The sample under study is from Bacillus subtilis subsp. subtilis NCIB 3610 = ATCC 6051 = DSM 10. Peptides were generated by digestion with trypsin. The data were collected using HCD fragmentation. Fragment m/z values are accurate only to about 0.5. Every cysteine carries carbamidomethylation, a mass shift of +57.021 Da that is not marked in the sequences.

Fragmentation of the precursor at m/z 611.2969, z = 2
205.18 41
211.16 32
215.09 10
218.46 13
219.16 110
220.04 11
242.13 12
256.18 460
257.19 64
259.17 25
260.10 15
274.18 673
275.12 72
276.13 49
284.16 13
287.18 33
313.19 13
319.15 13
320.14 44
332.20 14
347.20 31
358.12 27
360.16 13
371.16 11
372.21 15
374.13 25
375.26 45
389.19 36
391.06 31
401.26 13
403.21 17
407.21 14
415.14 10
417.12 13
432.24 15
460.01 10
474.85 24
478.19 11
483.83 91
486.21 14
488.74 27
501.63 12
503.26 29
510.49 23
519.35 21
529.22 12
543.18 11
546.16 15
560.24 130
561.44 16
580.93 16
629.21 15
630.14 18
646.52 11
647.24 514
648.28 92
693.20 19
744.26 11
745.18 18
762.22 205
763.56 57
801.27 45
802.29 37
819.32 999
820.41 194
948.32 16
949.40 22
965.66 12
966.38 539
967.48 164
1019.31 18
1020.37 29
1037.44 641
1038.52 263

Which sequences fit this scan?
AIAFGDSGNDVR
Confidence: 99%

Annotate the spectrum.
256.18 -> b3 or y2-H2O, 274.18 -> y2, 375.26 -> a4, 389.19 -> y3, 483.83 -> y9 2+, 503.26 -> y4, 519.35 -> y10 2+, 560.24 -> y5, 647.24 -> y6, 648.28 -> y6 M+1, 762.22 -> y7, 801.27 -> y8-H2O, 819.32 -> y8, 820.41 -> y8 M+1, 949.40 -> y9-NH3, 966.38 -> y9, 967.48 -> y9 M+1, 1020.37 -> y10-NH3, 1037.44 -> y10, 1038.52 -> y10 M+1